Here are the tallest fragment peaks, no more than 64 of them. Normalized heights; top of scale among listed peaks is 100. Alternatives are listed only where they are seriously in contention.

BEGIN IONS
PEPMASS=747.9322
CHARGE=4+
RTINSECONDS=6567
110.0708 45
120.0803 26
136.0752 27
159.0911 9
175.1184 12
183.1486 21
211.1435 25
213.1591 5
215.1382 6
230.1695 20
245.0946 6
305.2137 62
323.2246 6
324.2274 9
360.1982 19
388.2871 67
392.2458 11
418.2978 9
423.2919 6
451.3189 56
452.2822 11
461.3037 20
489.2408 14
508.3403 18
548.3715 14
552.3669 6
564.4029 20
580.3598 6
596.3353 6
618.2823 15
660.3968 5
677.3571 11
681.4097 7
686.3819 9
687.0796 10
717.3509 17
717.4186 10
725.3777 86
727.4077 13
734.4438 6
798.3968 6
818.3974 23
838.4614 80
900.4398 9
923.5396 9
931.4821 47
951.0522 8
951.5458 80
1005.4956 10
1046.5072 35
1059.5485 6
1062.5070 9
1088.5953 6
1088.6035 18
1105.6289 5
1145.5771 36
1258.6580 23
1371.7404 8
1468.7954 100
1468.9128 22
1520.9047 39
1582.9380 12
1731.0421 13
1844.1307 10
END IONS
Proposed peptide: [TMTpro]-SFGELLHK[TMTpro]PLLVDLTVEEGQR, probability 99%
Elemental formula: C123[13C]14H224N30[15N]4O39
Calculated mass: 2987.6941 Da
Bond coverage: 18 of 20
Fragment matches: Imm-H (110.0708), Imm-F (120.0803), y1 (175.1184), int(PL-CO) (183.1486), int(PL) (211.1435), int(LV) (213.1591), int(LT) (215.1382), tag ion (305.2137), int(PLL) (324.2274), y3 (360.1982), b1 (392.2458), y4 (489.2408), b3 (596.3353), y5 (618.2823), y12++ (686.3819), y6 (717.3509), b4 (725.3777), y7 (818.3974), b5 (838.4614), y8 (931.4821), y14++ (951.0522), b6 (951.5458), y9 (1046.5072), b7 (1088.6035), y10 (1145.5771), y11 (1258.6580), y12 (1371.7404), y13 (1468.7954), b8 (1520.9047), b10 (1731.0421), b11 (1844.1307)

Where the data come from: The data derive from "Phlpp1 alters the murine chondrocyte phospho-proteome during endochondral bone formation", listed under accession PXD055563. Species: Mus musculus. enzyme=trypsin. Recorded on Orbitrap Fusion Lumos.